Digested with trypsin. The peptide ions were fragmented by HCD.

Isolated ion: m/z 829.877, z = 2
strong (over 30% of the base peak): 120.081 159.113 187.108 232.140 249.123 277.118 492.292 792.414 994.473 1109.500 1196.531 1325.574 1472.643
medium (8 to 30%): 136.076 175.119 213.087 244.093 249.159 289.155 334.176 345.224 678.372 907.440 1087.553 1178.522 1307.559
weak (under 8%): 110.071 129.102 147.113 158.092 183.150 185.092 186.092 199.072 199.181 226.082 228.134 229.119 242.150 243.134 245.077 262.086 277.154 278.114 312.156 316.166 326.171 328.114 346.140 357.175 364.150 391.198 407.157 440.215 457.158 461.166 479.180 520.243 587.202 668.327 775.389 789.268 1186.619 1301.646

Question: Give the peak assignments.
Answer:
175.119  y1 +R
232.140  y2 +G
345.224  y3 +L
492.292  y4 +F
678.372  y5 +W
792.414  y6 +N
907.440  y7 +D
994.473  y8 +S
1109.500  y9 +N[+0.9840]
1196.531  y10 +S
1325.574  y11 +E
1472.643  y12 +F
187.108  b2 +SV
334.176  b3 +F
158.092  y1-NH3
775.389  y6-NH3
1178.522  y10-H2O
1307.559  y11-H2O
316.166  b3-H2O
159.113  a2
249.123  FE-CO internal
277.118  FE internal
346.140  FES-H2O internal
364.150  FES internal
479.180  FESN[+0.9840] internal
120.081  imm. F

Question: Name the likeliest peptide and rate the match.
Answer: SVFESN[+0.9840]SDNWFLGR [99%]